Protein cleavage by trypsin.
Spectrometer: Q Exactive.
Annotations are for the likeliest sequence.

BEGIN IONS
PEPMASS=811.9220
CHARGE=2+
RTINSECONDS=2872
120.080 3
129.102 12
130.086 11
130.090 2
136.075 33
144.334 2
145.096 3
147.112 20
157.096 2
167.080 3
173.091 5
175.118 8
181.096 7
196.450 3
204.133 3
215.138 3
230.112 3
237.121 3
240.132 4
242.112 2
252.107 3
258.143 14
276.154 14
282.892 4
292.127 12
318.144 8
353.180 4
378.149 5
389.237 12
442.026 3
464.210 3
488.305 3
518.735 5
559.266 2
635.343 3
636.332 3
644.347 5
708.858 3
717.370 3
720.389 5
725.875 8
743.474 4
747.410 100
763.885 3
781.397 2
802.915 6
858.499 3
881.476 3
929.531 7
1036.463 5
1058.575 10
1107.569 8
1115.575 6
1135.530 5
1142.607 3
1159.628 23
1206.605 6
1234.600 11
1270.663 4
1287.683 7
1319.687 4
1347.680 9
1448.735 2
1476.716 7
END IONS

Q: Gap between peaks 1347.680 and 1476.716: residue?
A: The gap amounts to 129.036; the matching residue is glutamate (E) at residue mass 129.043.

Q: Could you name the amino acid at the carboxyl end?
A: K, that is, lysine.

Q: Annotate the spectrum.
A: 136.075 Imm-Y, 1159.628 y10, 147.112 y1, 258.143 y2-H2O, 276.154 y2, 389.237 y3, 129.102 y1-H2O, 292.127 internal-YQ, 130.086 y1-NH3, 1234.600 b11, 1058.575 y9, 1347.680 b12, 318.144 b3-H2O, 725.875 y12++, 929.531 y8, 1476.716 b13, 1287.683 y11, 1206.605 a11, 802.915 parent-H2O++, 644.347 y11++, 1036.463 b9, 518.735 b9++, 173.091 b2, 1135.530 b10, 743.474 y6, 1270.663 y11-NH3, 1319.687 a12, 145.096 a2, 1142.607 y10-NH3, 464.210 b4, 635.343 y11-H2O++, 488.305 y4, 858.499 y7, 230.112 internal-QT, 559.266 b10-H2O++, 1448.735 a13

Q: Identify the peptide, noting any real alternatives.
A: ATYQTEADRVVLEK
Match probability: 0.99